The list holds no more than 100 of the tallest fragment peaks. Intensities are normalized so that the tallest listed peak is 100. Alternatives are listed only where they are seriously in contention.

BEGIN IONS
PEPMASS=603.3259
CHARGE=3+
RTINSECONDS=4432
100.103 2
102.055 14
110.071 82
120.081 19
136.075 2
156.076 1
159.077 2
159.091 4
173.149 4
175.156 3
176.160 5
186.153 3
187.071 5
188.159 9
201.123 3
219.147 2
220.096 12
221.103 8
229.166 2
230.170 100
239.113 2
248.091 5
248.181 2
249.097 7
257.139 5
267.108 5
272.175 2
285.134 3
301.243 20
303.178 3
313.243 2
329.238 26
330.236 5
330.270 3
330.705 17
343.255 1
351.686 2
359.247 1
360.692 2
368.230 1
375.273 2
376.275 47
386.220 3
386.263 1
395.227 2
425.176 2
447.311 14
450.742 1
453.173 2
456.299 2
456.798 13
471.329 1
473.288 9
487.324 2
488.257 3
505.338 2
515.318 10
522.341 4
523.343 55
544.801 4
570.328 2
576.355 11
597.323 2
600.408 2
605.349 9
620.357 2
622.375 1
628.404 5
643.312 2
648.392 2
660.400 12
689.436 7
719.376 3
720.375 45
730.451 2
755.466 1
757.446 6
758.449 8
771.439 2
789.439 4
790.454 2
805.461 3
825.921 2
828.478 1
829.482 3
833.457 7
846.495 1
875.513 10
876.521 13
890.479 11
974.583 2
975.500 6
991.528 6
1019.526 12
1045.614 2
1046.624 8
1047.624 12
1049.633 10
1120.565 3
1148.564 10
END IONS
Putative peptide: [TMT6plex]-FK[Succinyl]DLGEEHFK[TMT6plex]
How sure: high, 90%
Molecular formula: C78[13C]8H128N16[15N]2O24
Monoisotopic mass: 1806.9558 Da
Precursor error: +0.0 ppm
Cleavages seen: 8 of 9
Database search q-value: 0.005
Taxon: Bos taurus
Order not fixed by the main ion series: F1-K2
Annotated peaks: cleaved tag at 230.170 | H immonium at 110.071 | y2 at 523.343 | y1 at 376.275 | b3 at 720.375 | F immonium at 120.081 | y3²⁺ at 330.705 | E immonium at 102.055 | y3 at 660.400 | b6 at 1019.526 | b5 at 890.479 | b7 at 1148.564 | b2 at 605.349 | int EH-H2O at 249.097 | b4 at 833.457 | a6 at 991.528 | y6 at 975.500 | int EH at 267.108 | int GE at 187.071 | int HF-CO at 257.139 | y4 at 789.439 | y7²⁺ at 544.801 | a7 at 1120.565 | y6²⁺ at 488.257 | int HF at 285.134 | a4 at 805.461 | b2²⁺ at 303.178 | y4-H2O²⁺ at 386.220 | b8²⁺ at 643.312 | b3-H2O²⁺ at 351.686 | int EH-CO at 239.113 | y4²⁺ at 395.227 | b3²⁺ at 360.692 | int GEEH at 453.173 | p-H2O³⁺ at 597.323 | y4-H2O at 771.439 | int GE-CO at 159.077 | y5-H2O²⁺ at 450.742 | y1-NH3 at 359.247

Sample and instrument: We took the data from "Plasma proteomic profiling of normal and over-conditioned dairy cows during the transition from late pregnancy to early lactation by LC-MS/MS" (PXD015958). The specimen is from Bos taurus. The sample: strain: Holstein; material: blood plasma. Cleavage enzyme: trypsin. Instrument of acquisition: Q Exactive Plus.